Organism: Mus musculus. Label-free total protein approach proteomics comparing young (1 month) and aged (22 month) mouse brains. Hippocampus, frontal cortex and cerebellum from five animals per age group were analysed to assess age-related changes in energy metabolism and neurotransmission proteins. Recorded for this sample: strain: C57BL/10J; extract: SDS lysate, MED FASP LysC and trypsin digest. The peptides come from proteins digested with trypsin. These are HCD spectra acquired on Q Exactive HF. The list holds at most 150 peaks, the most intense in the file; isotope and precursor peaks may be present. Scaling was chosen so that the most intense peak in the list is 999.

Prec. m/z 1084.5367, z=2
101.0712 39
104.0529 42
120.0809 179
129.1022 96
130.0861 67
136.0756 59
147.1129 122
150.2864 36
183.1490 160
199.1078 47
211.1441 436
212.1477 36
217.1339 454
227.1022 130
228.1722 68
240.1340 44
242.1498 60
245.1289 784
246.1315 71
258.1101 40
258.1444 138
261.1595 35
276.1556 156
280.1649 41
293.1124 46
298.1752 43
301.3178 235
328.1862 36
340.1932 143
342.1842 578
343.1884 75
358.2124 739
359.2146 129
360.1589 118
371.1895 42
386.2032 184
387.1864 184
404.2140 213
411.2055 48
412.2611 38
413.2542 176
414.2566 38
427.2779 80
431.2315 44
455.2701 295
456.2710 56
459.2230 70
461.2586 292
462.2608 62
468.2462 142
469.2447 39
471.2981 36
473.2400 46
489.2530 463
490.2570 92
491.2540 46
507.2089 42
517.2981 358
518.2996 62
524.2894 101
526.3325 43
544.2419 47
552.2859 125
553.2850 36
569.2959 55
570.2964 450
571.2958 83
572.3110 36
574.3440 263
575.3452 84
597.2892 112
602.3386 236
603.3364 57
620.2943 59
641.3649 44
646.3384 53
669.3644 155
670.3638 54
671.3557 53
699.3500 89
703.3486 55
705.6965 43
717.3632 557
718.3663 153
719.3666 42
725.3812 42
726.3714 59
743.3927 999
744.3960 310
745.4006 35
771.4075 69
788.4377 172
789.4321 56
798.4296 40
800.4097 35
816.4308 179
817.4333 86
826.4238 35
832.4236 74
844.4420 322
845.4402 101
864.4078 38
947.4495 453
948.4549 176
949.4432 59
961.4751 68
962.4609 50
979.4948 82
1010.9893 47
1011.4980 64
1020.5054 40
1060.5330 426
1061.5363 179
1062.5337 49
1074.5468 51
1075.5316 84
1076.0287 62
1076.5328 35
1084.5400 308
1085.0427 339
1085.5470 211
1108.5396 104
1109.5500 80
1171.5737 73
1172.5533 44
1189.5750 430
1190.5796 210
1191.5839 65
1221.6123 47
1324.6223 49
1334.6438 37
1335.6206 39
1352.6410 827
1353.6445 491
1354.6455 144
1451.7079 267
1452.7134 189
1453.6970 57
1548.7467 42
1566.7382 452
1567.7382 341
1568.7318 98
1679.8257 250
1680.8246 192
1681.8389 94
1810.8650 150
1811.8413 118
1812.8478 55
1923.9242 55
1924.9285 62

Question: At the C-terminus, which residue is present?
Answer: Lysine (K).

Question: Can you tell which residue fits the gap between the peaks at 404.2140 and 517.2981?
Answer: The residue mass of leucine or isoleucine (L/I) is 113.0841, which matches the gap of 113.0841.

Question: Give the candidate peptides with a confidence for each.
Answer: FPLMLDVYELCTPELQEK
Certainty: 99%

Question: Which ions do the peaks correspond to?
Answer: 101.0712 (Q immonium); 104.0529 (M immonium); 120.0809 (F immonium); 129.1022 (y1-H2O); 130.0861 (y1-NH3); 136.0756 (Y immonium); 147.1129 (y1); 183.1490 (int PL-CO); 199.1078 (int TP); 211.1441 (int PL); 212.1477 (int PL iso1); 217.1339 (a2); 227.1022 (int PE); 242.1498 (int LQ); 245.1289 (b2); 246.1315 (b2 iso1); 258.1101 (int QE); 258.1444 (y2-H2O); 276.1556 (y2); 293.1124 (int YE); 328.1862 (int LDV); 342.1842 (int PLM); 343.1884 (int PLM iso1); 358.2124 (b3); 359.2146 (b3 iso1); 360.1589 (int MLD); 371.1895 (int ELQ); 386.2032 (y3-H2O); 387.1864 (y3-NH3); 404.2140 (y3); 455.2701 (int PLML); 456.2710 (int PLML iso1); 461.2586 (a4); 462.2608 (a4 iso1); 468.2462 (int PELQ); 473.2400 (int LMLD); 489.2530 (b4); 490.2570 (b4 iso1); 507.2089 (int DVYE); 517.2981 (y4); 518.2996 (y4 iso1); 570.2964 (int PLMLD); 571.2958 (int PLMLD iso1); 574.3440 (a5); 575.3452 (a5 iso1); 597.2892 (int PELQE); 602.3386 (b5); 603.3364 (b5 iso1); 646.3384 (y5); 669.3644 (int PLMLDV); 670.3638 (int PLMLDV iso1); 699.3500 (b6-H2O); 717.3632 (b6); 718.3663 (b6 iso1); 719.3666 (b6 iso2); 725.3812 (y6-H2O); 743.3927 (y6); 744.3960 (y6 iso1); 745.4006 (y6 iso2); 788.4377 (a7); 798.4296 (b7-H2O); 816.4308 (b7); 817.4333 (b7 iso1); 826.4238 (y7-H2O); 844.4420 (y7); 845.4402 (y7 iso1); 947.4495 (y8); 948.4549 (y8 iso1); 979.4948 (b8); 1060.5330 (y9); 1061.5363 (y9 iso1); 1062.5337 (y9 iso2); 1075.5316 (precursor-H2O²⁺); 1076.0287 (precursor-H2O²⁺ iso1); 1076.5328 (precursor-H2O²⁺ iso2); 1084.5400 (precursor²⁺); 1085.0427 (precursor²⁺ iso1); 1085.5470 (precursor²⁺ iso2); 1108.5396 (b9); 1109.5500 (b9 iso1); 1171.5737 (y10-H2O); 1172.5533 (y10-NH3); 1189.5750 (y10); 1190.5796 (y10 iso1); 1191.5839 (y10 iso2); 1221.6123 (b10); 1324.6223 (b11); 1335.6206 (y11-NH3); 1352.6410 (y11); 1353.6445 (y11 iso1); 1354.6455 (y11 iso2); 1451.7079 (y12); 1452.7134 (y12 iso1); 1566.7382 (y13); 1567.7382 (y13 iso1); 1568.7318 (y13 iso2); 1679.8257 (y14); 1680.8246 (y14 iso1); 1681.8389 (y14 iso2); 1810.8650 (y15)

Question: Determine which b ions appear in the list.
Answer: b2, b3, b4, b5, b6, b7, b8, b9, b10 and b11.

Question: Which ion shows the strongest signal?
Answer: m/z 743.3927 is due to y6, that is, the last 6 residues (PELQEK), charge 1+.

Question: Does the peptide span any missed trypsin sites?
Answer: None were missed.

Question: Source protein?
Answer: Ubiquitin carboxyl-terminal hydrolase 14 (Usp14, Q9JMA1), residues 349 to 366.